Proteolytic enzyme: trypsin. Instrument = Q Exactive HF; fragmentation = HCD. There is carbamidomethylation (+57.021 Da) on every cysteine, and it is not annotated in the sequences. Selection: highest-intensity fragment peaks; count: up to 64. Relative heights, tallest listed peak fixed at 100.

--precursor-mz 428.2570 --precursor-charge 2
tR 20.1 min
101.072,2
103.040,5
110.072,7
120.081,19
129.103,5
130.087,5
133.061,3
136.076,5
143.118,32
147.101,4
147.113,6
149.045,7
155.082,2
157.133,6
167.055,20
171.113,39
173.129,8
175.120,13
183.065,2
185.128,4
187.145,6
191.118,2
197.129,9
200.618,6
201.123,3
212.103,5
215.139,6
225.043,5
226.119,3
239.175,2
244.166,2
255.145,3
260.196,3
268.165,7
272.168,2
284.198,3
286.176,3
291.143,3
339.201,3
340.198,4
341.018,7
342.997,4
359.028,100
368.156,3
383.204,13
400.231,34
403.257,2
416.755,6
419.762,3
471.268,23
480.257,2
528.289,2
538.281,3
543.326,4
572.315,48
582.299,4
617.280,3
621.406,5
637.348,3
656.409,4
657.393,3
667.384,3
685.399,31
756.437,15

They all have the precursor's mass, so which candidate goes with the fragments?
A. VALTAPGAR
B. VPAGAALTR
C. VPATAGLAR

Which one? A, VALTAPGAR.

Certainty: secure
Peak assignments:
- 143.118: a2
- 155.082: int. PG
- 157.133: int. AL-CO
- 171.113: b2
- 175.120: y1
- 185.128: int. AL
- 187.145: int. LT-CO
- 197.129: int. LT-H2O
- 200.618: y4^2
- 201.123: y4^2 isotope
- 215.139: int. LT
- 226.119: int. APG
- 268.165: int. ALT-H2O
- 284.198: b3
- 286.176: int. ALT
- 383.204: y4-NH3
- 400.231: y4
- 471.268: y5
- 572.315: y6
- 667.384: y7-H2O
- 685.399: y7
- 756.437: y8